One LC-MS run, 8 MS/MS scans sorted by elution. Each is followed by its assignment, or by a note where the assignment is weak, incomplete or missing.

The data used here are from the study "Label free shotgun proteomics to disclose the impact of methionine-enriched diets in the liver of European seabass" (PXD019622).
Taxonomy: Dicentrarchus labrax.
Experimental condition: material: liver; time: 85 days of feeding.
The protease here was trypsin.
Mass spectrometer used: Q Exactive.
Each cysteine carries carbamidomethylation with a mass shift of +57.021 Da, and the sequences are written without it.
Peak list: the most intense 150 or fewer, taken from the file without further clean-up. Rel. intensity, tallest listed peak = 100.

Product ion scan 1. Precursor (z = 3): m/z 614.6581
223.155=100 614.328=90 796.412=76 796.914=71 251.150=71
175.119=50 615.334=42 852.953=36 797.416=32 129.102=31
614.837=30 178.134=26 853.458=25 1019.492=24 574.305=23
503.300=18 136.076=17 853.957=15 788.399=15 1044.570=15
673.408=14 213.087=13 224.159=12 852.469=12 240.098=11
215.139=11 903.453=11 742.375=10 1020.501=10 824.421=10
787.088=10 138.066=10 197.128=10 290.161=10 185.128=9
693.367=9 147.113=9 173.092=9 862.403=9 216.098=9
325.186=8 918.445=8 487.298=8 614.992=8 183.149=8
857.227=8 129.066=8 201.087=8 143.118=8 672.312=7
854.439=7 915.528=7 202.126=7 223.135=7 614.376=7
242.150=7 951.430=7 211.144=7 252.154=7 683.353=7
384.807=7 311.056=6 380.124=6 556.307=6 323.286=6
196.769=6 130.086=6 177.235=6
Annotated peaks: 223.155 [a2]; 796.412 [y14^2+]; 796.914 [y14^2+ 13C]; 251.150 [b2]; 175.119 [y1]; 852.953 [y15^2+]; 797.416 [y14^2+ 13C2]; 853.458 [y15^2+ 13C]; 1019.492 [y8-17]; 574.305 [y4]; 853.957 [y15^2+ 13C2]; 788.399 [y6]; 224.159 [a2 13C]; 215.139 [int. TI]; 1020.501 [y8-17 13C]; 197.128 [int. TI-18]; 290.161 [b3-18]; 693.367 [b7]; 216.098 [int. NT]; 918.445 [y7-17]; 129.066 [int. GA]; 223.135 [y3^2+]; 242.150 [int. LGA]; 252.154 [b2 13C]
Ranked matches:
- HLGAVNTITFVDENRR, probability 0.90
Bond coverage: 7 of 15; Species: Dicentrarchus labrax

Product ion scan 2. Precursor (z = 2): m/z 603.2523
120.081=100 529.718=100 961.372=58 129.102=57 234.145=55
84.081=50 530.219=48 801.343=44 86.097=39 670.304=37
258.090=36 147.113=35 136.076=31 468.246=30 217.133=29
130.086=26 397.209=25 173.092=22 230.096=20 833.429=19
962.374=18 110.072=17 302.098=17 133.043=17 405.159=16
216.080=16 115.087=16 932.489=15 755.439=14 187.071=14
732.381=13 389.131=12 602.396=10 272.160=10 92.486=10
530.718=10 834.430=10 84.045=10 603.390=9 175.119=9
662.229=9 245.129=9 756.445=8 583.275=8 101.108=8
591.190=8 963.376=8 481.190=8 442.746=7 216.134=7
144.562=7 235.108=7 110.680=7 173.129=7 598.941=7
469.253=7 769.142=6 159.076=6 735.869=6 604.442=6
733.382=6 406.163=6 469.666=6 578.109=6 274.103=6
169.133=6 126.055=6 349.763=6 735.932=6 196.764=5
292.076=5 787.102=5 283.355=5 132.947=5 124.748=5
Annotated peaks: 120.081 [immonium F]; 529.718 [y9^2+]; 961.372 [y8]; 129.102 [y1-18]; 234.145 [y2]; 84.081 [immonium K-17]; 530.219 [y9^2+ 13C]; 801.343 [y7]; 670.304 [y6]; 258.090 [int. PC]; 147.113 [y1]; 136.076 [immonium Y]; 468.246 [y4]; 217.133 [a2]; 130.086 [y1-17]; 397.209 [y3]; 230.096 [int. PC-28]; 962.374 [y8 13C]; 133.043 [immonium C(cam)]; 405.159 [b3]; 187.071 [int. DA]; 389.131 [int. PCM]; 530.718 [y9^2+ 13C2]; 662.229 [int. PCMSDA]; 245.129 [b2]; 583.275 [y5]; 101.108 [immonium K]; 591.190 [int. PCMSD]; 963.376 [y8 13C2]; 481.190 [y8^2+]; 216.134 [y2-18]; 235.108 [int. AY]; 469.253 [y4 13C]; 159.076 [int. DA-28]; 406.163 [b3 13C]; 274.103 [int. SDA]; 292.076 [int. CM]
Ranked matches:
- FPCMSDAYSK, probability 0.99
Bond coverage: 9 of 9; Species: Dicentrarchus labrax

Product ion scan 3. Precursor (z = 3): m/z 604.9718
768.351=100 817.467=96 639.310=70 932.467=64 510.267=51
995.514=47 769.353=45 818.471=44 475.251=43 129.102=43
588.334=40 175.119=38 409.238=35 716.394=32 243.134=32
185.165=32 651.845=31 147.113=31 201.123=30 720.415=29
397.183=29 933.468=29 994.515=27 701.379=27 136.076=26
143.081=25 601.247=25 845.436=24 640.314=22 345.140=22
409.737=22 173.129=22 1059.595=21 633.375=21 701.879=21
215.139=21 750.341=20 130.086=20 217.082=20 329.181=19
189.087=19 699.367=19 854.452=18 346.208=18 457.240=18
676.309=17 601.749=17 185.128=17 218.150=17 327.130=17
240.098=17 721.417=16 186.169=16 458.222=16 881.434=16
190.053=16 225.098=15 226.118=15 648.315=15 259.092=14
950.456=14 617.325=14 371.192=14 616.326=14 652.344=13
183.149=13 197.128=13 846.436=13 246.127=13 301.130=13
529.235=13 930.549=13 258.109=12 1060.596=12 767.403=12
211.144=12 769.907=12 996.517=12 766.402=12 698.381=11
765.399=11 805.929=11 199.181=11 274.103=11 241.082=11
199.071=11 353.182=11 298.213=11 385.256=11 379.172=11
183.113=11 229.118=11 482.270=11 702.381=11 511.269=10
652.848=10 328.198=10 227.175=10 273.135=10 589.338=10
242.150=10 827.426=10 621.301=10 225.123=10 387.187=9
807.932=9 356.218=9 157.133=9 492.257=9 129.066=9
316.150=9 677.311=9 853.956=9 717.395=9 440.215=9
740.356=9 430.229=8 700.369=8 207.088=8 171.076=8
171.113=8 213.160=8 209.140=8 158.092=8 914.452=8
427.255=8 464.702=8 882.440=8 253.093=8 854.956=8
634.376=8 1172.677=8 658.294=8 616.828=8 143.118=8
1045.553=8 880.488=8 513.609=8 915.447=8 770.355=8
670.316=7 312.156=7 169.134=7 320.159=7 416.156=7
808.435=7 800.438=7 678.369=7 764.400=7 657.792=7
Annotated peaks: 768.351 [b7]; 639.310 [b6]; 932.467 [y8]; 510.267 [b5]; 769.353 [b7 13C]; 475.251 [y4]; 129.102 [y1-18]; 588.334 [y5]; 716.394 [y6]; 147.113 [y1]; 201.123 [y2-17]; 397.183 [b4]; 933.468 [y8 13C]; 845.436 [y7]; 640.314 [b6 13C]; 345.140 [int. SEQ]; 750.341 [b7-18]; 130.086 [y1-17]; 329.181 [y3-17]; 699.367 [y6-17]; 346.208 [y3]; 457.240 [y4-18]; 218.150 [y2]; 327.130 [int. SEQ-18]; 458.222 [y4-17]; 881.434 [b8]; 225.098 [b2]; 950.456 [b9-18]; 371.192 [int. EQL]; 846.436 [y7 13C]; 698.381 [y6-18]; 353.182 [int. EQL-18]; 379.172 [b4-18]; 482.270 [a5]; 511.269 [b5 13C]; 328.198 [y3-18]; 589.338 [y5 13C]; 827.426 [y7-18]; 621.301 [b6-18]; 492.257 [b5-18]; 717.395 [y6 13C]; 740.356 [a7]; 700.369 [y6-17 13C]; 207.088 [b2-18]; 914.452 [y8-18]; 882.440 [b8 13C]; 1045.553 [y9]; 770.355 [b7 13C2]; 320.159 [b6^2+]
Ranked matches:
- HSTALEELSEQLEQAK, probability 0.99
Bond coverage: 13 of 15; Species: Dicentrarchus labrax

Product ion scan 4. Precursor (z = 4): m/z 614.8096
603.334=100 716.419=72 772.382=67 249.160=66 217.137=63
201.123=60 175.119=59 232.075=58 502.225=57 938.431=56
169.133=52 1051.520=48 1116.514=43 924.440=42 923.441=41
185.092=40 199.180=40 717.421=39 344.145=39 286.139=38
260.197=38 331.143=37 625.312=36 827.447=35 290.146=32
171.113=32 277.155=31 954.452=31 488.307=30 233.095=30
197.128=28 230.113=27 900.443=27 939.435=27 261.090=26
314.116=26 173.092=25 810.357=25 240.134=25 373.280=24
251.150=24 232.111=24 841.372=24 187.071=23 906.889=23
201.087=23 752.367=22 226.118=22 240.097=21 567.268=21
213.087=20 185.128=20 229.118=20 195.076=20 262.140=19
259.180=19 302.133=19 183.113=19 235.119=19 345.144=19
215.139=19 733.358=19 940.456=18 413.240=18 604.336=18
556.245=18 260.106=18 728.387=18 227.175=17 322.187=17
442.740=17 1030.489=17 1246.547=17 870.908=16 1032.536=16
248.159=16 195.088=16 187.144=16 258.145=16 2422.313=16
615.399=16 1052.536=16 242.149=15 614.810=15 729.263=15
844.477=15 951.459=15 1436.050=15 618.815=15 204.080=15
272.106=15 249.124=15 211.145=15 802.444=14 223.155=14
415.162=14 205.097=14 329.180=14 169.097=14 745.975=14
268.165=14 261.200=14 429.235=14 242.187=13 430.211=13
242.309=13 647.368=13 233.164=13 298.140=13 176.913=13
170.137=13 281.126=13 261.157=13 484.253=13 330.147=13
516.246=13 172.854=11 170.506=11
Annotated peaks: 603.334 [y5]; 716.419 [y6]; 232.075 [b2]; 924.440 [b9 13C]; 923.441 [b9]; 717.421 [y6 13C]; 344.145 [int. LDD]; 260.197 [y2]; 331.143 [b3]; 827.447 [y7-17]; 488.307 [y4]; 810.357 [b8]; 373.280 [y3]; 567.268 [b5]; 302.133 [int. TAE]; 604.336 [y5 13C]; 870.908 [b16^2+]; 187.144 [y3^2+]; 614.810 [p^4+]; 844.477 [y7]; 204.080 [a2]; 261.200 [y2 13C]; 242.187 [y2-18]; 430.211 [b4]
Ranked matches:
- ACVVHGGELKEMTAEQLDDILK, probability 0.99
Bond coverage: 12 of 21; Species: Dicentrarchus labrax

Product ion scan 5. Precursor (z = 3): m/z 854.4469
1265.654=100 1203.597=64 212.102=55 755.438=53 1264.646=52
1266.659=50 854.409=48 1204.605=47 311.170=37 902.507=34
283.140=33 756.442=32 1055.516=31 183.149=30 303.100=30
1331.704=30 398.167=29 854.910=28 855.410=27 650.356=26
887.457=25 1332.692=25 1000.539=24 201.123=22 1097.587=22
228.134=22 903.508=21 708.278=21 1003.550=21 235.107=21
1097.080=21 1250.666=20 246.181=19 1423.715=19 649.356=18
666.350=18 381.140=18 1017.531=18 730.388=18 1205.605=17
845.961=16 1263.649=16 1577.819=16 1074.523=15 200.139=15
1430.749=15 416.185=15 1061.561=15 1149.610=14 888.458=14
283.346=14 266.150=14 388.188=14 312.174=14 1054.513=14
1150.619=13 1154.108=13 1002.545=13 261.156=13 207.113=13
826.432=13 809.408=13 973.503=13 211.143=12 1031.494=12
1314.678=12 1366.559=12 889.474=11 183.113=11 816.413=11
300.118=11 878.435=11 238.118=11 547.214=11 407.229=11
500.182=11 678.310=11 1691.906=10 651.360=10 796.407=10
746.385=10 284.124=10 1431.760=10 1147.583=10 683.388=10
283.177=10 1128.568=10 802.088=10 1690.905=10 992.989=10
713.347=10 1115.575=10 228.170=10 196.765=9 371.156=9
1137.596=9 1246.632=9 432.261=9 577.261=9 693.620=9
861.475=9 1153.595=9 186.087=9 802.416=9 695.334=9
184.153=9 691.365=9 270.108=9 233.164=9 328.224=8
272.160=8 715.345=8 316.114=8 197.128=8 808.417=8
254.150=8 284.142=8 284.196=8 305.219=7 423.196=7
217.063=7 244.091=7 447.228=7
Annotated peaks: 1203.597 [y11]; 755.438 [y7]; 1204.605 [y11 13C]; 902.507 [y8]; 283.140 [int. PNA]; 756.442 [y7 13C]; 1331.704 [y12]; 398.167 [int. PNAD]; 228.134 [a3]; 903.508 [y8 13C]; 1003.550 [y18^2+]; 246.181 [y2]; 666.350 [y12^2+]; 1017.531 [y9]; 1205.605 [y11 13C2]; 845.961 [y15^2+]; 1577.819 [y14]; 1430.749 [y13]; 1314.678 [y12-17]; 238.118 [b3-18]; 1691.906 [y15 13C]; 1431.760 [y13 13C]; 1128.568 [y10-18]; 1690.905 [y15]; 228.170 [y2-18]; 432.261 [int. FVKG]; 1153.595 [y21^2+]; 328.224 [int. TIL]; 423.196 [b5-18]
Ranked matches:
- ASPNADTTILFVKGEDFPANNIVK, probability 0.90
Bond coverage: 11 of 23

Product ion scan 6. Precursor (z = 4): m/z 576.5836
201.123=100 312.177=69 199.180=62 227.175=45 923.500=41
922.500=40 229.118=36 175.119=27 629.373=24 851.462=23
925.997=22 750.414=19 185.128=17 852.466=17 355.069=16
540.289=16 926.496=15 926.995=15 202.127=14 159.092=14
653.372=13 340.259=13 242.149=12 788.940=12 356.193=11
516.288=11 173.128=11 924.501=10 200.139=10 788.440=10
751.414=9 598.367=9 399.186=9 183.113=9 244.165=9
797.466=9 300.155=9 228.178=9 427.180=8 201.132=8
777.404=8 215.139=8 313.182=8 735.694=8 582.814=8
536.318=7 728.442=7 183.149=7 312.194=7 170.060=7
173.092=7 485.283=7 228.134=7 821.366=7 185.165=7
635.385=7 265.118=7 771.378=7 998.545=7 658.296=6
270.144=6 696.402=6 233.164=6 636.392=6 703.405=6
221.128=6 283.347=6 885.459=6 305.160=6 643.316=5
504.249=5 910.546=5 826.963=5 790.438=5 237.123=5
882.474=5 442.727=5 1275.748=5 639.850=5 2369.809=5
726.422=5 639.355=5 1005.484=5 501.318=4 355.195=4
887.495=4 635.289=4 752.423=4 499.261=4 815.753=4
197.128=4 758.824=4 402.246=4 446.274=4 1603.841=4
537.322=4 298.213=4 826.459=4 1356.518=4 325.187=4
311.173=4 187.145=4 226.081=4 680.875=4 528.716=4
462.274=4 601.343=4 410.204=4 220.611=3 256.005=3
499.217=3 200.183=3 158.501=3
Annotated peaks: 199.180 [a2]; 227.175 [b2]; 175.119 [y1]; 925.997 [y18^2+]; 926.496 [y18^2+ 13C]; 926.995 [y18^2+ 13C2]; 340.259 [b3]; 788.940 [y15^2+ 13C]; 788.440 [y15^2+]; 228.178 [b2 13C]; 582.814 [y11^2+]; 882.474 [y17^2+]; 639.850 [y12^2+ 13C]; 639.355 [y12^2+]; 200.183 [a2 13C]
Ranked matches:
- ILLLSSTGQLLHVIGGPESGRR, probability 0.60
- LALQNIASM(ox)VRPGGILIIDHR, probability 0.25

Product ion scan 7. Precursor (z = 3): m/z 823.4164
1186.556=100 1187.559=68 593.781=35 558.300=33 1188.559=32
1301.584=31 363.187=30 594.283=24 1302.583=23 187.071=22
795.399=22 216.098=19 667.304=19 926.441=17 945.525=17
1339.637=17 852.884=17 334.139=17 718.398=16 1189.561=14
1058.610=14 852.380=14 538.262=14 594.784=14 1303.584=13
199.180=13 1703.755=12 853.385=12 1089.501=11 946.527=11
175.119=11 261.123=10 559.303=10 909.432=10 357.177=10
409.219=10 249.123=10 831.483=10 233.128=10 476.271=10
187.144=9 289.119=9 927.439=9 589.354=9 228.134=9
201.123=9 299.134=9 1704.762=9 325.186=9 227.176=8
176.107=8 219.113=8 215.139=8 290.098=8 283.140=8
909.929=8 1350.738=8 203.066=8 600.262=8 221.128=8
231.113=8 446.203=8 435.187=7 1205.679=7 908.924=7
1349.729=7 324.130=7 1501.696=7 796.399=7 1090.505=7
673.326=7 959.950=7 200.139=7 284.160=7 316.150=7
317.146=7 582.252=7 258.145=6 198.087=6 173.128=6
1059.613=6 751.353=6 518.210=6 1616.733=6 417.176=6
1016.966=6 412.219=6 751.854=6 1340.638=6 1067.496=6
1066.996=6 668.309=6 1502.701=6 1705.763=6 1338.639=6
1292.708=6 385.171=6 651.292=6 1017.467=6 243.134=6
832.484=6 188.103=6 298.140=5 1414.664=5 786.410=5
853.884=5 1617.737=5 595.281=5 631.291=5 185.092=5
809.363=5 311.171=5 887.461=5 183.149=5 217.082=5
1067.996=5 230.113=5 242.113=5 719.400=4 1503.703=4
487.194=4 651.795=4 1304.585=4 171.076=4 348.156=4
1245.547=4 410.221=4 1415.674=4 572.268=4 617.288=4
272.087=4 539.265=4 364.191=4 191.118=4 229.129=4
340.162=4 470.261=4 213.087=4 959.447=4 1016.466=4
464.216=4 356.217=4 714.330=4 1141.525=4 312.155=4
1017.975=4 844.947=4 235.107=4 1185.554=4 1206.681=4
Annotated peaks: 363.187 [y3]; 945.525 [y8]; 718.398 [y6]; 1058.610 [y9]; 946.527 [y8 13C]; 831.483 [y7]; 476.271 [y4]; 589.354 [y5]; 1350.738 [y12 13C]; 600.262 [b7-17]; 1205.679 [y10]; 1349.729 [y12]; 258.145 [y2-18]; 1059.613 [y9 13C]; 1292.708 [y11]; 832.484 [y7 13C]; 242.113 [b3-18]; 719.400 [y6 13C]; 1245.547 [b14-18]; 617.288 [b7]; 364.191 [y3 13C]; 844.947 [y16^2+]; 1206.681 [y10 13C]
Ranked matches:
- GTTSGNVYGPGQGSFLNIELISEK, probability 0.99
Bond coverage: 12 of 23; Species: Dicentrarchus labrax
Likely co-fragmented peptide: DAFTNTLSDSIDPYMKEESFR [z=3] - 175.119 [y1]; 187.071 [b2]; 334.139 [b3]; 409.219 [y3]; 435.187 [b4]; 538.262 [y4]; 667.304 [y5]; 795.399 [y6]; 926.441 [y7]; 1089.501 [y8]; 1186.556 [y9]; 1301.584 [y10]; 1414.664 [y11]; 1501.696 [y12]; 1616.733 [y13]; 1703.755 [y14]

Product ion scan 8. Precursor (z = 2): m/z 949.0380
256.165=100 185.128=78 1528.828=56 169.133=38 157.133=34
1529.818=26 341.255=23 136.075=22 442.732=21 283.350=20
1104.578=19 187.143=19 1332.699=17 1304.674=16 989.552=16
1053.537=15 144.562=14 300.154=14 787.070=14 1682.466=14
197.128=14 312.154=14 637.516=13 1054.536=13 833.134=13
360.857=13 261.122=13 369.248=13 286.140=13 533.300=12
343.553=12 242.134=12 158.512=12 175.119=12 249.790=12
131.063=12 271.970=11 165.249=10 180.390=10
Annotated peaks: 256.165 [b3]; 185.128 [b2]; 1528.828 [y14]; 169.133 [int. PV-28]; 157.133 [a2]; 341.255 [a4]; 1104.578 [y10]; 1332.699 [y12]; 989.552 [y9]; 197.128 [int. PV]; 312.154 [int. PVD]; 369.248 [b4]
Ranked matches:
- AIAIPVDLDSQVNTLSLK, probability 0.90
Bond coverage: 6 of 17; Species: Dicentrarchus labrax